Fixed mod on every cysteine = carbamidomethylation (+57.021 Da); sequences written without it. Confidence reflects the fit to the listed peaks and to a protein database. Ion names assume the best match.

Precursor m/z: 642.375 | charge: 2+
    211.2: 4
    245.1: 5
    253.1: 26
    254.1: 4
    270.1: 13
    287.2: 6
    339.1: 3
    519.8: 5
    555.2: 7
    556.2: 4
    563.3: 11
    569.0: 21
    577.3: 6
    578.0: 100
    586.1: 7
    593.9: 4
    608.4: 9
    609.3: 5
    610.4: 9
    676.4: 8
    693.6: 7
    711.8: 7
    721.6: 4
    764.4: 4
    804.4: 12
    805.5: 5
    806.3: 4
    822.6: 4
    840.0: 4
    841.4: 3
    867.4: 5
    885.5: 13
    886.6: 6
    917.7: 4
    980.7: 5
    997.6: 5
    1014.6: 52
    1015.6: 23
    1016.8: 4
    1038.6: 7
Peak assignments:
mz,ion
563.3,y5
676.4,y6 +I
804.4,y7 +Q
917.7,y8 +L
1014.6,y9 +P
586.1,y10^2+ +R
270.1,b2 +LR
608.4,b5 +PLQ
721.6,b6 +I
822.6,b7 +T
980.7,b9 +SA
569.0,b10^2+ +R
287.2,y2-NH3
997.6,y9-NH3
253.1,b2-NH3
693.6,a6
609.3,b5 M+1
1015.6,y9 M+1
Possible peptides:
- LRPLQITSARE, 99%
Mods: none
Explained intensity: 51%
Cleavages seen: 9 of 10
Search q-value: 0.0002
Protein match: Small ribosomal subunit protein eS7 (rps7, Q10101)
Protein positions: 40-50
Order not shown by the fragments: S8-A9

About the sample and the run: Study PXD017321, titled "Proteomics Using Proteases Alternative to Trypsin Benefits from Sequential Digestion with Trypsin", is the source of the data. Sample from Schizosaccharomyces pombe OY26. Experimental condition: strain: oy26; material: whole cell lysate; extract: in-gel digest with GluC. Protein digestion was performed with Glu-C. Spectra from LTQ Orbitrap Elite, fragmentation method CID. Low-resolution MS/MS; allow 0.5 m/z on fragment masses.